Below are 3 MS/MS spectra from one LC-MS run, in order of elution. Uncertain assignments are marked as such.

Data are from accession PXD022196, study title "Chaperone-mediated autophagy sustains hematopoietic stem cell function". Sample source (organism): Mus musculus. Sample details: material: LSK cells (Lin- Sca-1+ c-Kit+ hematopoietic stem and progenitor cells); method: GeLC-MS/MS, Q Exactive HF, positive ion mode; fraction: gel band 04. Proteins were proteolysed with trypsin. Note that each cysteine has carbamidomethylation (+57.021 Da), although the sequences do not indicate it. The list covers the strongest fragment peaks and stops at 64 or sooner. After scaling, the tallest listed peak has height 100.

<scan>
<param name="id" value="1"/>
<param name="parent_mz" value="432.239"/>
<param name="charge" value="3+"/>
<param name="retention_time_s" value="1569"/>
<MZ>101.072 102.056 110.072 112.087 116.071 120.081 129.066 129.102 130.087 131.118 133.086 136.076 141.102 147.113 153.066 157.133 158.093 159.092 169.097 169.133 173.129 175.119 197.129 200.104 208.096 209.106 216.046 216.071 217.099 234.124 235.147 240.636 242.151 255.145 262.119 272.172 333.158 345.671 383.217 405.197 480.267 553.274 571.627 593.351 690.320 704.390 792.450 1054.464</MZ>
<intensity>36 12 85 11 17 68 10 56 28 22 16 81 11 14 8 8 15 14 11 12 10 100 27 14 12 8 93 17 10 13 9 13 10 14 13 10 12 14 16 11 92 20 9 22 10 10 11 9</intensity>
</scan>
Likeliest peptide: LQNFAQLPAHR
Estimated probability: 99%
Modified residues: none
Formula: C58H91N19O15
Bond coverage: 6 of 10
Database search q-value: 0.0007
Measured neutral mass: 1293.695 Da
Stretches of unproven order: L1-Q2, N3-F4, A5-Q6, A9-H10
Interpreted peaks: 175.119 is y1; 383.217 is y3; 480.267 is y4; 240.636 is y4^2; 593.351 is y5; 792.450 is y7; 242.151 is b2; 158.093 is y1-17; 704.390 is y6-17; 333.158 is int. NFA; 101.072 is imm Q; 110.072 is imm H; 112.087 is imm R-17; 120.081 is imm F

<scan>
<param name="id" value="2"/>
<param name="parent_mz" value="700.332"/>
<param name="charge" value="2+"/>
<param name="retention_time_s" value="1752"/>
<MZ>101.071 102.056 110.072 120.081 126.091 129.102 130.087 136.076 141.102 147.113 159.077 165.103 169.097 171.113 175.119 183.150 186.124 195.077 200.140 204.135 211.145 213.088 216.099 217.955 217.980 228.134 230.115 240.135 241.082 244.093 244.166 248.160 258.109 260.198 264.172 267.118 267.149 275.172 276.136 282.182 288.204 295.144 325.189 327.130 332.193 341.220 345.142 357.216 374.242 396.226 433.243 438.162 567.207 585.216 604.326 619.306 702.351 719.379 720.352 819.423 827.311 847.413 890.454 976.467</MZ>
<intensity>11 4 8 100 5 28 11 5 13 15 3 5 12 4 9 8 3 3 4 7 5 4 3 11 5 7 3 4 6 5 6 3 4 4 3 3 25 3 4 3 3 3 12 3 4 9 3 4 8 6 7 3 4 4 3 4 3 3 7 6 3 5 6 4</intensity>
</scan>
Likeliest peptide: no confident match
Measured neutral mass: 1398.649 Da

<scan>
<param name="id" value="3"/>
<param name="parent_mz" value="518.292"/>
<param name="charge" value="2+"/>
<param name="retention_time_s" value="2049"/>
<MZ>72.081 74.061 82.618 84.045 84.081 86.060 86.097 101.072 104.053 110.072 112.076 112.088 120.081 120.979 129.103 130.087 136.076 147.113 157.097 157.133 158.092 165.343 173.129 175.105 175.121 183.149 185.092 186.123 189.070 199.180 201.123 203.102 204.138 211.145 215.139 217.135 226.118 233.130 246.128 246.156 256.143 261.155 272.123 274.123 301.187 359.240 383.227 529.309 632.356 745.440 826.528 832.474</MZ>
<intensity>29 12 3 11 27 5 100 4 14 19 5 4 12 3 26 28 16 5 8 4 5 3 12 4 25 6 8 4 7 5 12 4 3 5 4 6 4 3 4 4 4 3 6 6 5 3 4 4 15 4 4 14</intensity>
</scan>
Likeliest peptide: no reliable match
Measured neutral mass: 1034.569 Da